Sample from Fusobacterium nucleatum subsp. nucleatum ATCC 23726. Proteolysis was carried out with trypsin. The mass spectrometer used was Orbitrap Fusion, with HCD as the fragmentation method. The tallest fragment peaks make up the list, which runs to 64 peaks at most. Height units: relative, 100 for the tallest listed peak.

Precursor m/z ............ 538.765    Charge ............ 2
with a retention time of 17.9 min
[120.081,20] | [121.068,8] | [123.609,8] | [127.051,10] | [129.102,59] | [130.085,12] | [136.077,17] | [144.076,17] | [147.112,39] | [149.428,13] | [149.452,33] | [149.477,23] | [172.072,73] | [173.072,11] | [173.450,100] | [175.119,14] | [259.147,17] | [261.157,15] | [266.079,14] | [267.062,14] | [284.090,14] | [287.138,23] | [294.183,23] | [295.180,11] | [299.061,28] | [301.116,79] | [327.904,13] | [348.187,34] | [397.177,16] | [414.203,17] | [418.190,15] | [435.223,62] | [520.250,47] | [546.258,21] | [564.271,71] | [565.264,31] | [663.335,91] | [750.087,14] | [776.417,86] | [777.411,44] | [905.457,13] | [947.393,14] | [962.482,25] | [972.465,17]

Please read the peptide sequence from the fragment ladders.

Charge 2+ and m/z 538.765 put the neutral mass of the precursor at 1075.515 Da.

The y series is read from the C-terminus and starts from water plus a proton (19.018):
y1 147.112: +128.094 = K
y2 261.157: +114.045 = N
y3 348.187: +87.030 = S
y4 435.223: +87.036 = S
y5 564.271: +129.048 = E
y6 663.335: +99.064 = V
y7 776.417: +113.082 = L/I
y8 905.457: +129.040 = E
y9 962.482: +57.025 = G
MH+ minus the last y ion: 114.04 = N

b series from the N-terminal end, starting value H+ (1.007):
b2 172.072: +171.065 = tentatively G + N, order unknown
b3 301.116: +129.044 = E
b4 414.203: +113.087 = L/I

It matches NGELVESSNK, which is 1075.515 Da by calculation. Telling L from I takes more than these masses.

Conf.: firm
Peak annotations: 129.10 -> y1-H2O | 130.09 -> y1-NH3 | 144.08 -> a2 | 147.11 -> y1 | 172.07 -> b2 | 261.16 -> y2 | 284.09 -> b3-NH3 | 301.12 -> b3 | 348.19 -> y3 | 397.18 -> b4-NH3 | 414.20 -> b4 | 418.19 -> y4-NH3 | 435.22 -> y4 | 546.26 -> y5-H2O | 564.27 -> y5 | 663.34 -> y6 | 776.42 -> y7 | 905.46 -> y8 | 962.48 -> y9